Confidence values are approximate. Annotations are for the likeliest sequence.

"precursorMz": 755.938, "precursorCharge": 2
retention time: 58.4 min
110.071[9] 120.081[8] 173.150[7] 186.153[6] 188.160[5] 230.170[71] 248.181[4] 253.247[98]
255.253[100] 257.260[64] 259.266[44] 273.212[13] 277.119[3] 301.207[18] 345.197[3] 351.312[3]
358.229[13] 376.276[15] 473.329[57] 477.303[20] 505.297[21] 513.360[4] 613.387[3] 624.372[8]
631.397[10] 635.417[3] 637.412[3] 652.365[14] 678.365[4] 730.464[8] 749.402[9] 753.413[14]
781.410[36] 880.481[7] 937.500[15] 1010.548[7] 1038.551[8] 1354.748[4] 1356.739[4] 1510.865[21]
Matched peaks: y1 +K[TMT6plex] 376.276 | y2 +P 473.329 | y4 +GT 631.397 | y5 +V 730.464 | b1 +[TMT6plex]-A 301.207 | b2 +G 358.229 | b3 +F 505.297 | b4 +F 652.365 | b5 +E 781.410 | b6 +V 880.481 | b7 +G 937.500 | b8 +T 1038.551 | y4-H2O 613.387 | a1 273.212 | a3 477.303 | a4 624.372 | a5 753.413 | a8 1010.548 | precursor 1510.865 | immonium F 120.081 | tag ion 230.170
Putative peptide: [TMT6plex]-AGFFEVGTPK[TMT6plex]
Reliability: 99%
PTMs: a TMT 6/10/11-plex tag on the N-terminus and a TMT 6/10/11-plex tag on K10
Calculated monoisotopic mass: 1509.8597 Da
Matched intensity: 51%
Backbone bonds with an ion: 9 of 9
Protein: Enoyl reductase (ER) domain-containing protein (KIW84_046206, A0A9D4XLA9)
Residues: 144-153
Organism: Pisum sativum
Observed mass: 1509.861 Da
Peptide ends: one end was not made by the enzyme

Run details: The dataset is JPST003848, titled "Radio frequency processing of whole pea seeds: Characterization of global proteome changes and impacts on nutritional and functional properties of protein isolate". This sample is of Lathyrus oleraceus subsp. oleraceus origin. Experimental condition: material: seed protein isolate. Protein cleavage by trypsin. The measurements were made on Q Exactive.